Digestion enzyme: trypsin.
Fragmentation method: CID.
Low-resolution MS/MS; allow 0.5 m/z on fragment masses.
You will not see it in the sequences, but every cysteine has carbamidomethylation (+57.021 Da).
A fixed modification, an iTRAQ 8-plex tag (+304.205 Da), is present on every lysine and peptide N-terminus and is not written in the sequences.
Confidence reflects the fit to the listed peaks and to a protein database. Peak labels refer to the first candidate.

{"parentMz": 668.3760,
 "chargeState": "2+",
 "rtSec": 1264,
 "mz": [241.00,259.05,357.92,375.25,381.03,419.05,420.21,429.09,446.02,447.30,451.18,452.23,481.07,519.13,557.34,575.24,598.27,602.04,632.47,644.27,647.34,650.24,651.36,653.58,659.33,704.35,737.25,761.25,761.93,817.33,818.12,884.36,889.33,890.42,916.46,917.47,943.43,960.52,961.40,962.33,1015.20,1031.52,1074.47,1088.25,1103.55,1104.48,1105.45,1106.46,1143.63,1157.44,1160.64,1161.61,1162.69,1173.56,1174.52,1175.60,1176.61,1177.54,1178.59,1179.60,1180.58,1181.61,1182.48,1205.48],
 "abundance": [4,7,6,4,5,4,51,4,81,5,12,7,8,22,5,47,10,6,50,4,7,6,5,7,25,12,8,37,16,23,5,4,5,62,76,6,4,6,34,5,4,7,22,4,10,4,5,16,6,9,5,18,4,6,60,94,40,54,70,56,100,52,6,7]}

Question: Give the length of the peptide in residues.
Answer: Its length is 9 residues.

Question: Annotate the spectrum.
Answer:
y3 375.25
b1 420.21
y4-NH3 429.09
y4 446.02
b2 519.13
y5-H2O 557.34
y5 575.24
b3 632.47
prec-H2O^2+ 659.33
y6 704.35
b4 761.25
y7 817.33
b5 890.42
y8 916.46
y8 iso1 917.47
b6-H2O 943.43
b6 961.40
b6 iso1 962.33
b7 1074.47
b8-H2O 1143.63
b8 1161.61
b8 iso1 1162.69

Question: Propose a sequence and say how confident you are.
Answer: DVIEEALSR (prob. 99%)

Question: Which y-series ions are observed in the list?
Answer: y3, y4, y5, y6, y7 and y8.

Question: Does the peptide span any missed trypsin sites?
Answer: No site was missed.

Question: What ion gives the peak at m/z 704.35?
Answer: At m/z 704.35 the ion is y6, which denotes the last 6 residues (EEALSR), charge 1+.